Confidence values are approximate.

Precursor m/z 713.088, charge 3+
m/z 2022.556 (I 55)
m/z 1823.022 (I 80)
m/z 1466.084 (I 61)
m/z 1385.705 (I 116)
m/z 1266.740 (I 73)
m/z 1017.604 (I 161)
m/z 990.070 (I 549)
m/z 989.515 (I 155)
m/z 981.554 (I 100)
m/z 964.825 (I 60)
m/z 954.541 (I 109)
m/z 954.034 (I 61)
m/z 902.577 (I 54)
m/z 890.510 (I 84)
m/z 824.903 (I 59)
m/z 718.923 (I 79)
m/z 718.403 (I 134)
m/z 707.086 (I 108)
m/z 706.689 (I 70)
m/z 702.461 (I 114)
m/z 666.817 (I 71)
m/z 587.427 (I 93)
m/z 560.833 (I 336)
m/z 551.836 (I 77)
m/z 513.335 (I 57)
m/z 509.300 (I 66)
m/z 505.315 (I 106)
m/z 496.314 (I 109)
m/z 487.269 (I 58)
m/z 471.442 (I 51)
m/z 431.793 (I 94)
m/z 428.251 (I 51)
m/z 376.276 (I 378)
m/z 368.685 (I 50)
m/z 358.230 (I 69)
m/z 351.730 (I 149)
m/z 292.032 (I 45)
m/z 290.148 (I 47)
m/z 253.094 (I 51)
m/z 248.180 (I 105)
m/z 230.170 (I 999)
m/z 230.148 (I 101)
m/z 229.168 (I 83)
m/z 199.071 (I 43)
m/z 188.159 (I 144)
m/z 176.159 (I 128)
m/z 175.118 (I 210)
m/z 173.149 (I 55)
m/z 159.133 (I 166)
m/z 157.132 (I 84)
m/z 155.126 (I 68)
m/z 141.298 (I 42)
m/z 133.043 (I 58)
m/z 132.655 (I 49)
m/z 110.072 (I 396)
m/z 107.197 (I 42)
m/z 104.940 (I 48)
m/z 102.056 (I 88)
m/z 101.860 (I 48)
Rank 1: [+229.1629]-K[+229.1629]DSLDEEK[+229.1629]EK[+229.1629] (99%)
PTMs: a TMT 6/10/11-plex tag on the N-terminus, a TMT 6/10/11-plex tag on K1, a TMT 6/10/11-plex tag on K8 and a TMT 6/10/11-plex tag on K10; Formula: C82[13C]16H165N17[15N]4O30; Calculated mass: 2136.2449 Da; Bond coverage: 8 of 9; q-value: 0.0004; From protein: ferroxidase (CP, A0A3Q1NJB1); Location: 202-211; Protein's organism: Bos taurus; Residues whose order the peaks leave open: S3-L4
Fragment matches:
376.28  y1
505.32  y2
431.79  y3++
496.31  y4++
560.83  y5++
718.40  y8++
587.43  b1
702.46  b2
351.73  b2++
902.58  b4
1017.60  b5
509.30  b5++
551.84  y5-H2O++
707.09  p-H2O+++
102.06  Imm-E
230.17  whole tag

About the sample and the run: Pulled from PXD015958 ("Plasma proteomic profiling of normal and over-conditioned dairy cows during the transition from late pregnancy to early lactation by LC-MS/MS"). The sample was taken from Bos taurus. Sample details: strain: Holstein; material: blood plasma. Proteins were cut into peptides with trypsin. The mass spectrometer used for acquisition was Q Exactive Plus.